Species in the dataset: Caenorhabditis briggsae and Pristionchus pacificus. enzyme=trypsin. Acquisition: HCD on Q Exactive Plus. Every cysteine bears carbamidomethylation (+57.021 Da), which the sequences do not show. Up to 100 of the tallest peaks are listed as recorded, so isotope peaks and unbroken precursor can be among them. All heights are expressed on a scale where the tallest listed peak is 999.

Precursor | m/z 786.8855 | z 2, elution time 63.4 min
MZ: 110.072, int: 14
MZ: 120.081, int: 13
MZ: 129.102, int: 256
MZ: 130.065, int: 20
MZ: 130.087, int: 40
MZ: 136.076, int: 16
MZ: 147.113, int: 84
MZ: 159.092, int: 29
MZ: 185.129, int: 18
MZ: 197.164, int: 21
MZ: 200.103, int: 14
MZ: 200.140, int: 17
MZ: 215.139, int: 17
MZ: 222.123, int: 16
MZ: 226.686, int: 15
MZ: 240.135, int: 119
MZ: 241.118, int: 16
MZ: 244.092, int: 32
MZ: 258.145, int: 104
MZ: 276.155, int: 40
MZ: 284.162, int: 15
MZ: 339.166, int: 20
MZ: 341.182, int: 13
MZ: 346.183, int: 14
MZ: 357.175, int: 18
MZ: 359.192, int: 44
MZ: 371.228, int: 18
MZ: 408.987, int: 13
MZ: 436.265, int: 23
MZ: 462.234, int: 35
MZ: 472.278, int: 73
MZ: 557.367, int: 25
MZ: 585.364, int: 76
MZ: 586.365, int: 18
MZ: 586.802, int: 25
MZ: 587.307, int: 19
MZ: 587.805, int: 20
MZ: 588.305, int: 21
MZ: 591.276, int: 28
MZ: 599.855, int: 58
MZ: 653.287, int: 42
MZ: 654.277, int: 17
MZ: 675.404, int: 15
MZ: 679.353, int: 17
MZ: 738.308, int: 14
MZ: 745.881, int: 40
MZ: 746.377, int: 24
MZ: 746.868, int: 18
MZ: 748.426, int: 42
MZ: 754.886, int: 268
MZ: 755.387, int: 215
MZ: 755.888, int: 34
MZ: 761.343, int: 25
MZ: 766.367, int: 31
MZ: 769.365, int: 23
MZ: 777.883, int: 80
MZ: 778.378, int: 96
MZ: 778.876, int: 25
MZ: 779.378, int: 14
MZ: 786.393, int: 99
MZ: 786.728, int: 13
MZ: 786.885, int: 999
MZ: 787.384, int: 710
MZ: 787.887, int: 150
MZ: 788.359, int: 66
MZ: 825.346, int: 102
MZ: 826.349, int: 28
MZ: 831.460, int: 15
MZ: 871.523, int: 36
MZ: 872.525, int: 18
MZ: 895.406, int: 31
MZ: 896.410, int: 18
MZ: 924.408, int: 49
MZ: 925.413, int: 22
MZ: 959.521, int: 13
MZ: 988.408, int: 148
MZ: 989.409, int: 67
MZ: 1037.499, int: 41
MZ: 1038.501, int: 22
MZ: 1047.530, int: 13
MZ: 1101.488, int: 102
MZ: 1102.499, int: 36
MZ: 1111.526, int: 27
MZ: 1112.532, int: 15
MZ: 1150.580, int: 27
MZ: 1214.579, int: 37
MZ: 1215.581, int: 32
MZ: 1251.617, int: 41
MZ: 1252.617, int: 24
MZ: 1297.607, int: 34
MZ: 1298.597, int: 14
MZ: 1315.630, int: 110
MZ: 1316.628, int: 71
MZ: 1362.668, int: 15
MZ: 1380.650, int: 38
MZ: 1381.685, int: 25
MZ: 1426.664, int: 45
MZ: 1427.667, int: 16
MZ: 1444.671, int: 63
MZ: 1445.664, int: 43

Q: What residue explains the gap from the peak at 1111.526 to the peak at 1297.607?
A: That is a gap of 186.081, so it matches tryptophan (W) (residue mass 186.079).

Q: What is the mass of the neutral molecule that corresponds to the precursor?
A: 1571.756 Da, obtained as 2 × (m/z − 1.00728).

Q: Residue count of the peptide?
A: Peptide length = 12 residues.

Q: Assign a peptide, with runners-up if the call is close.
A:
1. KETLLYSM[Oxidation]EWEK | 0.99

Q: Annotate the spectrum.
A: 147.113 [y1] | 276.155 [y2] | 462.234 [y3] | 591.276 [y4] | 738.308 [y5] | 825.346 [y6] | 988.408 [y7] | 1101.488 [y8] | 1214.579 [y9] | 1315.630 [y10] | 1444.671 [y11] | 258.145 [b2] | 359.192 [b3] | 472.278 [b4] | 585.364 [b5] | 748.426 [b6] | 1111.526 [b9] | 1297.607 [b10] | 1426.664 [b11] | 129.102 [y1-H2O] | 130.087 [y1-NH3] | 761.343 [y6-CH4SO] | 924.408 [y7-CH4SO] | 1037.499 [y8-CH4SO] | 1150.580 [y9-CH4SO] | 240.135 [b2-H2O] | 241.118 [b2-NH3] | 341.182 [b3-H2O] | 1047.530 [b9-CH4SO] | 1362.668 [b11-CH4SO] | 557.367 [a5] | 754.886 [prec-CH4SO(2+)] | 777.883 [prec-H2O(2+)] | 778.378 [prec-NH3(2+)] | 786.885 [prec(2+)] | 215.139 [internal-TL] | 136.076 [imm. Y] | 159.092 [imm. W] | 586.365 [b5 M+1] | 755.387 [prec-CH4SO(2+) M+1] | 755.888 [prec-CH4SO(2+) M+2] | 778.876 [prec-NH3(2+) M+1] | 779.378 [prec-NH3(2+) M+2] | 787.384 [prec(2+) M+1] | 787.887 [prec(2+) M+2] | 826.349 [y6 M+1] | 925.413 [y7-CH4SO M+1] | 989.409 [y7 M+1] | 1038.501 [y8-CH4SO M+1] | 1102.499 [y8 M+1] | 1112.532 [b9 M+1] | 1215.581 [y9 M+1] | 1316.628 [y10 M+1] | 1427.667 [b11 M+1] | 1445.664 [y11 M+1]

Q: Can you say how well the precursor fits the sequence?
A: The calculated value is m/z 786.8843, and the resulting error is +1.5 ppm.

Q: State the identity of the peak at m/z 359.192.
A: The peak at m/z 359.192 comes from b3, that is, the first 3 residues (KET), charge 1+.

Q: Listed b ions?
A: b2, b3, b4, b5, b6, b9, b10 and b11.

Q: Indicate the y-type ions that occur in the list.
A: y1, y2, y3, y4, y5, y6, y7, y8, y9, y10 and y11.